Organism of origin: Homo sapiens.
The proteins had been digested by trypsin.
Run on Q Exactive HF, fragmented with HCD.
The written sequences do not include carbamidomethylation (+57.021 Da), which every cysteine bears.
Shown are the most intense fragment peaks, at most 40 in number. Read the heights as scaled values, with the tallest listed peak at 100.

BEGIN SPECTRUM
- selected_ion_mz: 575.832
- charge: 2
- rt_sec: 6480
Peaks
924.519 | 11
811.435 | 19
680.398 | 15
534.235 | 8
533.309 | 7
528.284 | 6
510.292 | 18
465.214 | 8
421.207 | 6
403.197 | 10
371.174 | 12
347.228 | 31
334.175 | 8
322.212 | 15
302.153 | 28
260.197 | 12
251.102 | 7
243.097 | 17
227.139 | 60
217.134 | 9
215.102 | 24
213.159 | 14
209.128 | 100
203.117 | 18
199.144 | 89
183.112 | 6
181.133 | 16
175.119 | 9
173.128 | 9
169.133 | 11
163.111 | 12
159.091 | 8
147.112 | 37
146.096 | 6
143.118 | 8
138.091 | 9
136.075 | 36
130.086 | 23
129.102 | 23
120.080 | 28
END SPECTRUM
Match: (+26.02)-VTIMGIYSIK
Probability correct: 0.85
Not ruled out: something else - 0.15
Calculated mass: 1149.6468 Da
Share of listed intensity explained: 70%
Bonds covered: 8 of 9
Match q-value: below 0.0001
From protein: DNA replication licensing factor MCM5 (MCM5, P33992)
Location: 263-272
Order taken from the database: V1-T2
Identified fragments: 129.102 [y1-H2O+] | 130.086 [y1-NH3+] | 136.075 [imm. Y] | 147.112 [y1+] | 199.144 [a2+] | 209.128 [b2-H2O+] | 227.139 [b2+] | 251.102 [internal YS] | 260.197 [y2+] | 302.153 [internal IMG] | 322.212 [b3-H2O+] | 334.175 [internal GIY] | 347.228 [y3+] | 421.207 [internal GIYS] | 465.214 [internal MGIY] | 510.292 [y4+] | 528.284 [b5+] | 680.398 [y6+] | 811.435 [y7+] | 924.519 [y8+]